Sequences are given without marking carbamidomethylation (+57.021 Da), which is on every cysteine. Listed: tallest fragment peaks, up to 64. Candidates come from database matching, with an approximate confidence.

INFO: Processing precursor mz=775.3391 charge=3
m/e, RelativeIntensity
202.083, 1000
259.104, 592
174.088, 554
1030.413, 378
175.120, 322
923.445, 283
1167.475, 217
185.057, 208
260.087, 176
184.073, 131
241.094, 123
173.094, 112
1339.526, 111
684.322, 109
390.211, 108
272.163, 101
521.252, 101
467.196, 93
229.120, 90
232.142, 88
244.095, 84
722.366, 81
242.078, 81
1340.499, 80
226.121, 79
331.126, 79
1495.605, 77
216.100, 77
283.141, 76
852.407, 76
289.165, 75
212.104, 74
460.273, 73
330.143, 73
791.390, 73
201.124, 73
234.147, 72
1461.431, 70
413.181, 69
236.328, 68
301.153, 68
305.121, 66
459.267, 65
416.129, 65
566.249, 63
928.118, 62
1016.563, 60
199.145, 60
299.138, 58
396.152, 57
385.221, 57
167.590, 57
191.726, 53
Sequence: NSGATAVVEGVGDHGCEYMTGGR
Posterior probability: 0.99
Competing matches: nothing close
Molecular formula: C93H146N30O36S2; Monoisotopic mass: 2322.9957 Da; Intensity explained: 69%; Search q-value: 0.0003; Protein match: Glutamate synthase [NADH] (SMACR_02431, A0A8S8ZNE8); Position in protein: 1437-1459; Protein's organism: Sordaria macrospora; Neutral mass: 2322.995 Da; Order not fixed by the main ion series: N1-S2, T5-E9, G10-V11, G12-D13, G15-E17
Identified fragments: 173.094: int. AT, 174.088: a2, 175.120: y1, 184.073: b2-H2O, 185.057: b2-NH3, 199.145: int. VV, 201.124: int. VE-CO, 202.083: b2, 216.100: int. SGA, 229.120: int. VE, 232.142: y2, 241.094: b3-H2O, 242.078: b3-NH3, 259.104: b3, 272.163: int. TAV, 289.165: y3, 301.153: int. GATA, 330.143: b4, 390.211: y4, 413.181: b5-H2O, 521.252: y5, 684.322: y6, 1030.413: y9, 1167.475: y10, 1339.526: y12, 1495.605: y14

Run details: The sample analysed here came from Sordaria macrospora. Proximity labeling (BioID) with a smaller miniTurboID biotin ligase was tested in the filamentous fungus Sordaria macrospora, using the STRIPAK interactor SCI1 as bait. Strains expressing SCI1-TurboID, SCI1-miniTurboID (complementing a sci1 deletion) or free TurboID (control) were grown in three biological replicates, and biotinylated proteins were enriched and identified by label-free LC-MS. Mycelium grown 3 days in BMM, biotin pulse; lysis, Strep-Tactin affinity capture of biotinylated proteins, SDS-PAGE, in-gel trypsin digestion, C18 StageTips; nanoLC C18 on Q Exactive HF, data-dependent top10 HCD; MaxQuant LFQ. Recorded for this sample: material: mycelium, biotin affinity-enriched proteins; medium: Biomalt maize medium. Proteins were cut into peptides with trypsin. Spectra from Q Exactive HF. These are deconvoluted peaks, so an ion of higher charge, the precursor included, can appear at its 1+ m/z.